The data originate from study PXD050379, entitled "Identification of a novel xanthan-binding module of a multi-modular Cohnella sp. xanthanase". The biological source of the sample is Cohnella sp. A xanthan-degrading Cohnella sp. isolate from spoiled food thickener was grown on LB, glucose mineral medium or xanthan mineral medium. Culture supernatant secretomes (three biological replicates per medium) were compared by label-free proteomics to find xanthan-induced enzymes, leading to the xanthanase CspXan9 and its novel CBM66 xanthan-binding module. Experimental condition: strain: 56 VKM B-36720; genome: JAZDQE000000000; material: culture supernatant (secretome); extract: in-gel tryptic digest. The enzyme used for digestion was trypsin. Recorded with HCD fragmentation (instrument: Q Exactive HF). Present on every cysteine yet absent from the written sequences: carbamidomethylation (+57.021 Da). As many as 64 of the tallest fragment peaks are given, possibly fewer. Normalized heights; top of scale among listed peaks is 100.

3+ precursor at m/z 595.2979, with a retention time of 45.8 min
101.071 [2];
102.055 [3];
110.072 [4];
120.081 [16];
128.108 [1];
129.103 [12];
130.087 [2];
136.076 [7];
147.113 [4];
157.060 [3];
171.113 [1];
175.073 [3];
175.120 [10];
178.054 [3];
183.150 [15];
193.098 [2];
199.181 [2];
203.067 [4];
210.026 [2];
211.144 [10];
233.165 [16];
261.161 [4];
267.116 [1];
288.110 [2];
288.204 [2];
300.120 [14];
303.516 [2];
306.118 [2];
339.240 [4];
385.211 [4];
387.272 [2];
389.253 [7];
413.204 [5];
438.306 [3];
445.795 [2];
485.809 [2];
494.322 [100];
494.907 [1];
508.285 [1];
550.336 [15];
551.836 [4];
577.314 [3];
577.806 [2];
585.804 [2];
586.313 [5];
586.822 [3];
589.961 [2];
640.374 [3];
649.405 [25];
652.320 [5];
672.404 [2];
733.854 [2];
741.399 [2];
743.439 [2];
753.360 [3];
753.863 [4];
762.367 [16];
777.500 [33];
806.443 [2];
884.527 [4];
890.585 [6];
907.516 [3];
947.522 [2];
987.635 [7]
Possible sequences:
1. FIGYSGDHTNALYAVR (90%)
Mods: none; Matched intensity: 21%; Cleavages seen: 7 of 15; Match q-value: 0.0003; Protein: Aldo/keto reductase (KB449_27445, A0ABT6TPG9)
Identified fragments: imm. H (110.072) | imm. F (120.081) | imm. Y (136.076) | y1 (175.120) | a2 (233.165) | b2 (261.161) | y4 (508.285) | y12++ (652.320) | y13++ (733.854) | y14-H2O++ (753.360) | y14-NH3++ (753.863) | y14++ (762.367) | y7 (806.443) | y8 (907.516)